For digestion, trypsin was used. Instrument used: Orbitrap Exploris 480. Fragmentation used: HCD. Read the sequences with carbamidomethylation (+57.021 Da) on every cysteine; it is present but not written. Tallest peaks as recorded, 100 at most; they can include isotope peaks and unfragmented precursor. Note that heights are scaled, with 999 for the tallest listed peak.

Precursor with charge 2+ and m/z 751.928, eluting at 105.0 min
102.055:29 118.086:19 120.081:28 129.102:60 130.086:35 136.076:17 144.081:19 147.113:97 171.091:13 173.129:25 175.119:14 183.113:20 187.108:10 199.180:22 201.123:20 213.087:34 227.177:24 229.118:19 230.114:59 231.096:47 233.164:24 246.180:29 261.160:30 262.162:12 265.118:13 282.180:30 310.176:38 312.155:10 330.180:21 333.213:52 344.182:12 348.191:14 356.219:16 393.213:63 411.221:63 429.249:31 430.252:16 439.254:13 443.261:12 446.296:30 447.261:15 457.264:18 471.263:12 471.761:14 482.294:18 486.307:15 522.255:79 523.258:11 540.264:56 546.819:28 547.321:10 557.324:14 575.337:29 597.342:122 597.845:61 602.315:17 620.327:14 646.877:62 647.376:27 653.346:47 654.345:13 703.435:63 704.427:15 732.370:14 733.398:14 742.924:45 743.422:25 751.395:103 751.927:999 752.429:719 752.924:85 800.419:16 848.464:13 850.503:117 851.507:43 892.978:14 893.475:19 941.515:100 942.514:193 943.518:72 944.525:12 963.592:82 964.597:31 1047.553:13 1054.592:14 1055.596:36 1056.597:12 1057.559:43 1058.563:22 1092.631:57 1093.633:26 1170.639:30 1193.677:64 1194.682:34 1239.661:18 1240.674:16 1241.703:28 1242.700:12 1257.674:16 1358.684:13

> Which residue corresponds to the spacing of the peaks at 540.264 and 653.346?
Difference 113.082, in line with leucine or isoleucine (L/I) (residue mass 113.084).

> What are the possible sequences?
#1 [-17.0265]-QVVTELFKEISVK (prob. 0.99)

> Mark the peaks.
102.055 immonium E | 120.081 immonium F | 129.102 y1-H2O | 130.086 y1-NH3 | 147.113 y1 | 173.129 VT-CO internal | 183.113 a2 | 187.108 SV internal | 201.123 VT internal | 213.087 TE-H2O internal | 231.096 TE internal | 233.164 LF-CO internal | 246.180 y2 | 261.160 LF internal | 262.162 LF internal M+1 | 282.180 a3 | 310.176 b3 | 333.213 y3 | 344.182 TEL internal | 393.213 b4-H2O | 411.221 b4 | 446.296 y4 | 482.294 y8++ | 522.255 b5-H2O | 523.258 b5-H2O M+1 | 540.264 b5 | 546.819 y9++ | 547.321 y9++ M+1 | 557.324 y5-H2O | 575.337 y5 | 597.342 y10++ | 597.845 y10++ M+1 | 646.877 y11++ | 647.376 y11++ M+1 | 653.346 b6 | 654.345 b6 M+1 | 703.435 y6 | 742.924 prec-H2O++ | 743.422 prec-H2O++ M+1 | 751.927 prec++ | 752.429 prec++ M+1 | 752.924 prec++ M+2 | 800.419 b7 | 850.503 y7 | 851.507 y7 M+1 | 963.592 y8 | 964.597 y8 M+1 | 1057.559 b9 | 1058.563 b9 M+1 | 1092.631 y9 | 1093.633 y9 M+1 | 1170.639 b10 | 1193.677 y10 | 1194.682 y10 M+1 | 1239.661 b11-H2O | 1240.674 b11-H2O M+1 | 1257.674 b11

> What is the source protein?
Large ribosomal subunit protein bL17 (rplQ, A0A139L2S4, Bacteroides intestinalis), residues 74 to 86.